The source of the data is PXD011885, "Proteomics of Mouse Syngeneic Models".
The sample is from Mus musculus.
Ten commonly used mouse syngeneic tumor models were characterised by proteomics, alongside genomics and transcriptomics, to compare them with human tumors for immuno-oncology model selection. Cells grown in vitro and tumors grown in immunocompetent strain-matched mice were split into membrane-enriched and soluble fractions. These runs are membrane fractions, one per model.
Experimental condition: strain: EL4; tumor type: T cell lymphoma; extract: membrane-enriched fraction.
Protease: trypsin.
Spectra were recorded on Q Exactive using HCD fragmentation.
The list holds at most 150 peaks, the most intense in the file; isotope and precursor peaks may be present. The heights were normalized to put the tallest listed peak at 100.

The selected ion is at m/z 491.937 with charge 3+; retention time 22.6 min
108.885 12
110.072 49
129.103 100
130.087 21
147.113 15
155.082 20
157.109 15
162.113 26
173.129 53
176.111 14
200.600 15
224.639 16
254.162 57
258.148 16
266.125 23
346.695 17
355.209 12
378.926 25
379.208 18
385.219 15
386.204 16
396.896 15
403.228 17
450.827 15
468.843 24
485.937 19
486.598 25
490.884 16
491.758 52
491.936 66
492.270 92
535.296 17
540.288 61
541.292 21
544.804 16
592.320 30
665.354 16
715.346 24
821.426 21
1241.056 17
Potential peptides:
1) RPPPSGTQIHQQK (confidence 0.99)
Formula: C63H104N22O19; Bond coverage: 9 of 12; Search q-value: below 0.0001; Measured neutral mass: 1472.789 Da; Residues whose order the peaks leave open: R1-P2, T7-Q8
Matched peaks:
- y1, 147.113
- y3, 403.228
- y4, 540.288
- b2, 254.162
- b3++, 176.111
- b4++, 224.639
- b5, 535.296
- b6, 592.320
- b8, 821.426
- y1-H2O, 129.103
- y1-NH3, 130.087
- y2-NH3, 258.148
- y3-H2O, 385.219
- y3-NH3, 386.204
- p-H2O+++, 485.937
- p+++, 491.936
- internal HQ, 266.125
- internal QIH, 379.208
- imm. H, 110.072
- p+++ isotope, 492.270
- y4 isotope, 541.292